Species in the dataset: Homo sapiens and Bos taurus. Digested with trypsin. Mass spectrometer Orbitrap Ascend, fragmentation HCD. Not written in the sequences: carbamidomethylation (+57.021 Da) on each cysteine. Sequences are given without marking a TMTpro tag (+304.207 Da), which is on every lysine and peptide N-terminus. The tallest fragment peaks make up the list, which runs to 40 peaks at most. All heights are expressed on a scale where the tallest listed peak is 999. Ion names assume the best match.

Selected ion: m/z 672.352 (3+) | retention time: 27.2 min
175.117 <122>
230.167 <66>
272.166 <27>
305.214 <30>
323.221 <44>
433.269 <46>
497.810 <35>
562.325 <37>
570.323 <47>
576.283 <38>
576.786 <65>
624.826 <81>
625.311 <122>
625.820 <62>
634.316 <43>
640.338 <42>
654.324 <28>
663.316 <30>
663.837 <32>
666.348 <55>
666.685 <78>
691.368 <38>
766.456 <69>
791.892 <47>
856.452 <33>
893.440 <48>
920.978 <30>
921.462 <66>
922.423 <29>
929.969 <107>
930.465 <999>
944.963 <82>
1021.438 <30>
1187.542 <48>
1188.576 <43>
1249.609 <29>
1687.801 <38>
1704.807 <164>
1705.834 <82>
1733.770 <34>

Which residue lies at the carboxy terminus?
The residue is arginine (R).

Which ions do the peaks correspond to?
y1 +R 175.117, y6 634.316, y9 +EEE 1021.438, y11²⁺ +KE 791.892, b1 +Q 433.269, b3²⁺ +KE 497.810, b4²⁺ +E 562.325, b6²⁺ +EE 691.368, b10²⁺ 856.452, b11²⁺ +E 920.978, parent-H2O³⁺ 666.348, parent-NH3³⁺ 666.685, tag ion 305.214

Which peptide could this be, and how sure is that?
1) QKEEEEATASER (99%)

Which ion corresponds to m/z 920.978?
m/z 920.978 is labelled b11²⁺, which refers to the first 11 residues (QKEEEEATASE), charge 2+.